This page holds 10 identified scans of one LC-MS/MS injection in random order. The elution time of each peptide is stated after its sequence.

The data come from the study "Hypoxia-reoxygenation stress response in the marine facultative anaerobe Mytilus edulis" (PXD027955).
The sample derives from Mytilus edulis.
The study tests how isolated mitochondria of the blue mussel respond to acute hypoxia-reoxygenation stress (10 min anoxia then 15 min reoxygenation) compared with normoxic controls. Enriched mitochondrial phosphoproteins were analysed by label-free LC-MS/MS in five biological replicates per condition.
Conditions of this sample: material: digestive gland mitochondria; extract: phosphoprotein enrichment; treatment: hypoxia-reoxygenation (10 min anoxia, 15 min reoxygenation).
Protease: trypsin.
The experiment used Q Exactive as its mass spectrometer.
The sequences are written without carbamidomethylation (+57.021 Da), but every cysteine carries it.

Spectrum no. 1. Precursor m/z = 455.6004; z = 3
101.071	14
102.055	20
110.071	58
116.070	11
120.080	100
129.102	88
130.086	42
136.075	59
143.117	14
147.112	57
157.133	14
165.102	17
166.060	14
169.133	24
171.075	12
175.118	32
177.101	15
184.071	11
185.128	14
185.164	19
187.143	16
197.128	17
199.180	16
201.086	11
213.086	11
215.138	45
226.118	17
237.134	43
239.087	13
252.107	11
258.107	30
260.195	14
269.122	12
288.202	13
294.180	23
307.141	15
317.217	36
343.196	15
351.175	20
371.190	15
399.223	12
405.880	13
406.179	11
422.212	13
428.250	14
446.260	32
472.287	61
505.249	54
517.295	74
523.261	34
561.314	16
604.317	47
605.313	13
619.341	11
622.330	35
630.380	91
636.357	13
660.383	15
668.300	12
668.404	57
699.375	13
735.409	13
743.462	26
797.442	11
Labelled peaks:
147.112 y1
260.195 y2
317.217 y3
446.260 y4
517.295 y5
630.380 y6
743.462 y7
472.287 y9(2+)
237.134 b2
351.175 b3
422.212 b4
523.261 b5
622.330 b6
735.409 b7
129.102 y1-18
130.086 y1-17
428.250 y4-18
505.249 b5-18
604.317 b6-18
157.133 internal LA-28
185.128 internal LA
201.086 internal AE
252.107 internal HN
258.107 internal AEG
371.190 internal LAEG
102.055 imm(E)
110.071 imm(H)
Likeliest peptide: VHNATVILAEGLK
Probability correct: 0.99
Next best: none
RT: 61.2 min

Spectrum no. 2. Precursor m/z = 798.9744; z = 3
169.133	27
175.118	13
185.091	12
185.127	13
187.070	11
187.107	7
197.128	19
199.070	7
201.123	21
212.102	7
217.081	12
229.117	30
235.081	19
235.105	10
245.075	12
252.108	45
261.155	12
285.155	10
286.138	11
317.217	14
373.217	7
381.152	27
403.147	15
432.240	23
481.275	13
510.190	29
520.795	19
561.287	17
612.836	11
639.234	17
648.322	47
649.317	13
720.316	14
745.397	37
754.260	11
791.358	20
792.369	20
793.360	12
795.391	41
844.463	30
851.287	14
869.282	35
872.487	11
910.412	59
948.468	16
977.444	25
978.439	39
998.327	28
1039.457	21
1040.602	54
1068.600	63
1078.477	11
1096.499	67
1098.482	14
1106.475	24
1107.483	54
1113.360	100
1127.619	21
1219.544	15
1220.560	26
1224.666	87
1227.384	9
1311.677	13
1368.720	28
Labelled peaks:
317.217 y3
432.240 y4
561.287 y5
648.322 y6
795.391 y7
910.412 y8
1039.457 y9
252.108 b2
381.152 b3
510.190 b4
639.234 b5
754.260 b6
869.282 b7
998.327 b8
1113.360 b9
1078.477 y10-18
235.081 b2-17
851.287 b7-18
286.138 internal DAV
403.147 internal SEDA
Likeliest peptide: NHEEEDDEDWGEDFSEDAVK
Probability correct: 0.99
Next best: none
RT: 91.7 min

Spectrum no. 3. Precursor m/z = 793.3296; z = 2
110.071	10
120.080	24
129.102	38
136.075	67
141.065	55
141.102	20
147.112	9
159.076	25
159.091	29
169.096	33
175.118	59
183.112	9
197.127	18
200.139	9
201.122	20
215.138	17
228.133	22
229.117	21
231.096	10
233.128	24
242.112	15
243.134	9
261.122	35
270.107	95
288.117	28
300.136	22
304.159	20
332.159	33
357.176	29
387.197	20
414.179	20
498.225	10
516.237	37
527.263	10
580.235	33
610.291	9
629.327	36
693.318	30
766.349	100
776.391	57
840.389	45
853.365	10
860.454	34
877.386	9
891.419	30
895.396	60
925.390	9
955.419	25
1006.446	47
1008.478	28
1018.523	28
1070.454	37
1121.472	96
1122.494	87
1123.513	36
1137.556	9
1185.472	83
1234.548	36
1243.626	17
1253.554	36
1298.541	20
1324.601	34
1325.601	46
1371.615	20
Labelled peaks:
175.118 y1
304.159 y2
580.235 y4
693.318 y5
840.389 y6
955.419 y7
1070.454 y8
1185.472 y9
1298.541 y10
159.076 b2
288.117 b3
516.237 b5
1006.446 b9
387.197 y3-64
629.327 y5-64
776.391 y6-64
891.419 y7-64
1121.472 y9-64
1234.548 y10-64
141.065 b2-18
270.107 b3-18
498.225 b5-18
120.080 imm(F)
Likeliest peptide: GTELDDDFIEM[+15.9949]ER
Probability correct: 0.90
Next best: none
Further peaks fit a co-eluting peptide: YPAMNIEPMAYER [z=2] - b2 261.122, b3 332.159, y6 766.349, y7 895.396, y8 1008.478, y10 1253.554, y11 1324.601
RT: 89.6 min

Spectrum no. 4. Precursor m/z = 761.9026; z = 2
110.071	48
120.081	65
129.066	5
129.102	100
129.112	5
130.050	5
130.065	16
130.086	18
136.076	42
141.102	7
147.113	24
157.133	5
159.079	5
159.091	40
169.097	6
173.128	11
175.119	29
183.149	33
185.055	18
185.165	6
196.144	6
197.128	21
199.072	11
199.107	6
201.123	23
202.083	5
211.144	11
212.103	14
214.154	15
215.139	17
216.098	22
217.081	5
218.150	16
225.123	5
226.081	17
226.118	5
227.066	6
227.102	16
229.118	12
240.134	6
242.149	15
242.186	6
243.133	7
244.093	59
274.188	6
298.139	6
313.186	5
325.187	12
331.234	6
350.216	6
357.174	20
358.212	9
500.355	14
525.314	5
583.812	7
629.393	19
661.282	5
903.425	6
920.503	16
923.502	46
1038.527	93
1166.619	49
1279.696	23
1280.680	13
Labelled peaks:
175.119 y1
274.188 y2
500.355 y4
629.393 y5
923.502 y7
1038.527 y8
1166.619 y9
583.812 y9(2+)
1279.696 y10
244.093 b2
357.174 b3
226.081 b2-18
227.066 b2-17
216.098 a2
129.112 imm(R)
136.076 imm(Y)
Likeliest peptide: NELKDYMELLVR
Probability correct: 0.99
Next best: none
RT: 123.4 min

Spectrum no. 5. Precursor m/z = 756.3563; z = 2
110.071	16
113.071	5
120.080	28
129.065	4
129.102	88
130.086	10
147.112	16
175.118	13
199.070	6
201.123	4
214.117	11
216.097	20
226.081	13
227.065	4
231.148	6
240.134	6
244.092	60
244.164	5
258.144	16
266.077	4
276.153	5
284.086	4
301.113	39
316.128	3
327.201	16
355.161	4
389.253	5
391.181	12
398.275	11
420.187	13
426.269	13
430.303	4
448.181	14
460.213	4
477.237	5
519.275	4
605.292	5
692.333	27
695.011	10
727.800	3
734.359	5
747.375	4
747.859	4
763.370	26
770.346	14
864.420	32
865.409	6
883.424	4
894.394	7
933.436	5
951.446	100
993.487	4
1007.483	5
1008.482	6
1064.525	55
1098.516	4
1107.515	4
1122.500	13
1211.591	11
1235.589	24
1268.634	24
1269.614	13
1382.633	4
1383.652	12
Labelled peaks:
175.118 y1
477.237 y4
605.292 y5
692.333 y6
763.370 y7
864.420 y8
951.446 y9
1064.525 y10
1211.591 y11
1268.634 y12
244.092 b2
301.113 b3
448.181 b4
1122.500 b11
460.213 y4-17
933.436 y9-18
226.081 b2-18
227.065 b2-17
284.086 b3-17
216.097 a2
420.187 a4
747.859 p-17(2+)
201.123 internal IS
120.080 imm(F)
Likeliest peptide: NEGFISTASQSQSR
Probability correct: 0.99
Next best: none
RT: 48.0 min

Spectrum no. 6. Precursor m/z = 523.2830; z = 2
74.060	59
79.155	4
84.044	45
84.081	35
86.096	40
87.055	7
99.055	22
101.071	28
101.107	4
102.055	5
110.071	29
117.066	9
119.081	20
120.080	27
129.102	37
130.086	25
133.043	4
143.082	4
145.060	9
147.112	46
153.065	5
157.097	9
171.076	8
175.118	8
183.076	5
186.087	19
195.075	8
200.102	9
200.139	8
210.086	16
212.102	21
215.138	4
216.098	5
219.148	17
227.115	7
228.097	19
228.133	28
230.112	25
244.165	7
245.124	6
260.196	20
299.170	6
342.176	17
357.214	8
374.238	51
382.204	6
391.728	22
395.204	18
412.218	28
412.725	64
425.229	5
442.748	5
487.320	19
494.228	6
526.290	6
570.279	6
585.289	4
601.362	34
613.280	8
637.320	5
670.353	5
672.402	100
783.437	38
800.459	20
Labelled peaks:
147.112 y1
260.196 y2
374.238 y3
487.320 y4
601.362 y5
672.402 y6
800.459 y7
145.060 b2
129.102 y1-18
130.086 y1-17
357.214 y3-17
783.437 y7-17
442.748 y8-17(2+)
228.097 b3-18
117.066 a2
299.170 internal ANI
342.176 internal NIN
74.060 imm(T)
84.044 imm(Q-17)
84.081 imm(K-17)
86.096 imm(L/I)
87.055 imm(N)
101.071 imm(Q)
101.107 imm(K)
Likeliest peptide: GSTQANINLK
Probability correct: 0.99
Next best: none
RT: 29.2 min

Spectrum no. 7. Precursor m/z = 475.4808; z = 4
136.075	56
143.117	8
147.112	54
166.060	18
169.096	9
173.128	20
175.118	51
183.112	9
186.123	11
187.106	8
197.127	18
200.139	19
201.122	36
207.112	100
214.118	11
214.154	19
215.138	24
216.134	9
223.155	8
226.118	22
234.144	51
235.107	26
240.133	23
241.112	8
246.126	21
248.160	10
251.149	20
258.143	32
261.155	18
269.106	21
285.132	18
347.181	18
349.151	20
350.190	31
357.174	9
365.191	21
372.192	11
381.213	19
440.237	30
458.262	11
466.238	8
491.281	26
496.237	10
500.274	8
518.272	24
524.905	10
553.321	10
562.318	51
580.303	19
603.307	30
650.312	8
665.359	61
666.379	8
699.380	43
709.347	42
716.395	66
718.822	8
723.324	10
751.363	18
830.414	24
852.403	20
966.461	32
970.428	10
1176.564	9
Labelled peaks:
147.112 y1
234.144 y2
491.281 y5
562.318 y6
699.380 y7
350.190 y7(2+)
830.414 y8
524.905 y14(3+)
214.118 b2
970.428 b8
216.134 y2-18
186.123 a2
240.133 internal SGL-18
258.143 internal SGL
365.191 internal NLH
Likeliest peptide: VNLHMQCSVMHASGLSK
Probability correct: 0.99
Next best: none
RT: 56.8 min

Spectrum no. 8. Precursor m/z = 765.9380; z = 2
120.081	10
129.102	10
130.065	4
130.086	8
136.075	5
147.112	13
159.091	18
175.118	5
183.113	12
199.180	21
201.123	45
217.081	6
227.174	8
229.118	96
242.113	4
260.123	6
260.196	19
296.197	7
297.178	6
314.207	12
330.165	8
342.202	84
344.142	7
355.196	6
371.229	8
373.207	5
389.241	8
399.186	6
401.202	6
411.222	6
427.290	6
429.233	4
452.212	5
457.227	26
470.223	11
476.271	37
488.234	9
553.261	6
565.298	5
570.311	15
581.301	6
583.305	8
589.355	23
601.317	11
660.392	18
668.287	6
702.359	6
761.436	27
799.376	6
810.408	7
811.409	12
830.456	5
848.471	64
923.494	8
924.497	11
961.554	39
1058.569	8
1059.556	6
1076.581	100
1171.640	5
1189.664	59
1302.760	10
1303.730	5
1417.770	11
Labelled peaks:
147.112 y1
260.196 y2
389.241 y3
476.271 y4
589.355 y5
660.392 y6
761.436 y7
848.471 y8
961.554 y9
1076.581 y10
1189.664 y11
1302.760 y12
1417.770 y13
229.118 b2
342.202 b3
570.311 b5
129.102 y1-18
130.086 y1-17
371.229 y3-18
830.456 y8-18
1058.569 y10-18
1059.556 y10-17
924.497 b9-18
201.123 a2
314.207 a3
199.180 internal II-28
217.081 internal SE
227.174 internal II
242.113 internal STA-18
260.123 internal STA
330.165 internal LSE
373.207 internal LSTA
401.202 internal ALSE
429.233 internal IDLS
457.227 internal DIID
Likeliest peptide: IDIIDLSTALSELK
Probability correct: 0.99
Next best: none
RT: 149.9 min

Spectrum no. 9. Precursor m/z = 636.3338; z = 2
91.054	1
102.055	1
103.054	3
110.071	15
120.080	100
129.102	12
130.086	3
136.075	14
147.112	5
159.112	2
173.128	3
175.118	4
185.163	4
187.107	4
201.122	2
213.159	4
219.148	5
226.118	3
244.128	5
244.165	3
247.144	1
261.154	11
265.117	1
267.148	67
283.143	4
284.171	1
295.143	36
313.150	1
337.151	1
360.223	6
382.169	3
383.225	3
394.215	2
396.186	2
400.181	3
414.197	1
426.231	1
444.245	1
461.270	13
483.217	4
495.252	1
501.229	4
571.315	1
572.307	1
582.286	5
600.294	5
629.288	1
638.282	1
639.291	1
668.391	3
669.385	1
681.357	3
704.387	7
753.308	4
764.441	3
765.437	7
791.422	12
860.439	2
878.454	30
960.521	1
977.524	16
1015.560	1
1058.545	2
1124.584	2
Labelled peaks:
147.112 y1
261.154 y2
360.223 y3
461.270 y4
704.387 y7
791.422 y8
878.454 y9
977.524 y10
1124.584 y11
295.143 b2
394.215 b3
129.102 y1-18
130.086 y1-17
244.128 y2-17
444.245 y4-17
860.439 y9-18
267.148 a2
159.112 internal VS-28
173.128 internal VT-28
187.107 internal VS
201.122 internal VT
219.148 internal FV-28
247.144 internal FV
120.080 imm(F)
Likeliest peptide: FFVSSGSVTVNK
Probability correct: 0.99
Next best: none
RT: 69.1 min

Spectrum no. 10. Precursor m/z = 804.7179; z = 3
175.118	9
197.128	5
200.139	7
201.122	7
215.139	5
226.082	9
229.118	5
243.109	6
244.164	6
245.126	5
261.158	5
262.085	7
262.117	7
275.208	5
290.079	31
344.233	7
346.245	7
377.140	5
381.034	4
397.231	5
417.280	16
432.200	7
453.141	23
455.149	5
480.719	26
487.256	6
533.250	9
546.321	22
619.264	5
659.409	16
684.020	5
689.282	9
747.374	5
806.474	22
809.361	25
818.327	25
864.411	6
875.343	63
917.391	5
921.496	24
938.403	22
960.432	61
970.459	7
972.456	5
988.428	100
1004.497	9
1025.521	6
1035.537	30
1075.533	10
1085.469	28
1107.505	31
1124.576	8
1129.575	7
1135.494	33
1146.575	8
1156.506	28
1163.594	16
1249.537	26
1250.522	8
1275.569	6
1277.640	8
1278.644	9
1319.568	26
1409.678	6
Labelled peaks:
275.208 y2
346.245 y3
417.280 y4
546.321 y5
659.409 y6
806.474 y7
921.496 y8
1035.537 y9
1163.594 y10
1277.640 y11
689.282 b5
818.327 b6
875.343 b7
988.428 b8
1135.494 b9
1249.537 b10
1146.575 y10-17
960.432 a8
1107.505 a9
200.139 internal AK
243.109 internal NQ
261.158 internal IF
262.117 internal FN
1278.644 y11+i
Likeliest peptide: AWCRDEGIFNQNDFLEAAKK
Probability correct: 0.99
Next best: none
Further peaks fit a co-eluting peptide: CEYAFEFETPCR [z=2] - y1 175.118, b2 290.079, y3 432.200, b3 453.141, y4 533.250, y6 809.361, y7 938.403, y8 1085.469, y9 1156.506, y10 1319.568
RT: 93.0 min